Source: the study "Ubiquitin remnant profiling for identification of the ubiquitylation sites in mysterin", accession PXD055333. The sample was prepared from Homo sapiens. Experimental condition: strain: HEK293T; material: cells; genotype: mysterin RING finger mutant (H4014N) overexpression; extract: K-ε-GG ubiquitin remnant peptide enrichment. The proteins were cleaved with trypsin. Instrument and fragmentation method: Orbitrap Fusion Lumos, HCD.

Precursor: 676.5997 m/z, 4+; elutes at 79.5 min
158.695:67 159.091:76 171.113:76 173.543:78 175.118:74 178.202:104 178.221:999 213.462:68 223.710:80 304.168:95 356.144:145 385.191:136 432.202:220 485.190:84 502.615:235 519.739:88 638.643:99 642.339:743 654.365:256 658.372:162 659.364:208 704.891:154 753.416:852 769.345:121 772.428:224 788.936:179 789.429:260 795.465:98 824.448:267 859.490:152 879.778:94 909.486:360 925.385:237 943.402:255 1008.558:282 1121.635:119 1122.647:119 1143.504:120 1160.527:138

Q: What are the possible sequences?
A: EK[+114.0429]PEEESLAAPTWLVHLQQVER (0.99)

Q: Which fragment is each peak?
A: 175.118: y1, 772.428: y6, 909.486: y7, 1008.558: y8, 1121.635: y9, 654.365: y10++, 704.891: y11++, 753.416: y12++, 502.615: y12+++, 788.936: y13++, 824.448: y14++, 943.402: b7, 925.385: b7-H2O, 519.739: b8-H2O++, 356.144: PEE internal, 485.190: PEEE internal, 159.091: Imm-W, 1122.647: y9 13C